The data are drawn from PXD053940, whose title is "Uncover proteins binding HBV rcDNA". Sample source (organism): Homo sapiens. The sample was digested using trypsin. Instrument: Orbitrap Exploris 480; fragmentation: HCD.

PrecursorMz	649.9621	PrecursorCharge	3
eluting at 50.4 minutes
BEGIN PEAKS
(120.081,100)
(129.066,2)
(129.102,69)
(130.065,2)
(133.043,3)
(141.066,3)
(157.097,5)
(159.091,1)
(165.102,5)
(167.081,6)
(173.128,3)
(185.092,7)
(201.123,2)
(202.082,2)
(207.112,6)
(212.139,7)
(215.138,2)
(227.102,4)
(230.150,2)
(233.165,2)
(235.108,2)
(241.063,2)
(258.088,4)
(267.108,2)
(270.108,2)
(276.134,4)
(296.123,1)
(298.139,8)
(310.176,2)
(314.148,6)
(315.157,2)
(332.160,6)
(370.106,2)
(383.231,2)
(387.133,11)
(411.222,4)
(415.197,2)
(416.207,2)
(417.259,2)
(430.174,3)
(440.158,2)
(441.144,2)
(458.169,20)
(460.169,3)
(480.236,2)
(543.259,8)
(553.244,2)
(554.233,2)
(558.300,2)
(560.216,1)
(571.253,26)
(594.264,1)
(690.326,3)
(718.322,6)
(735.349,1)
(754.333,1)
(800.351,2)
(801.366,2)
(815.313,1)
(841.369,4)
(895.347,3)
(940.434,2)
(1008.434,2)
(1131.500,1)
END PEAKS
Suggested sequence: (+57.02)-GHDLNEDGLVSWEEYK, probability 35%
Neutral mass: 1946.864 Da
Ion assignments: y2 310.18 | y5 754.33 | y6 841.37 | y7 940.43 | b5 594.26 | b8 895.35 | b9 1008.43 | y1-H2O 129.10 | Imm-W 159.09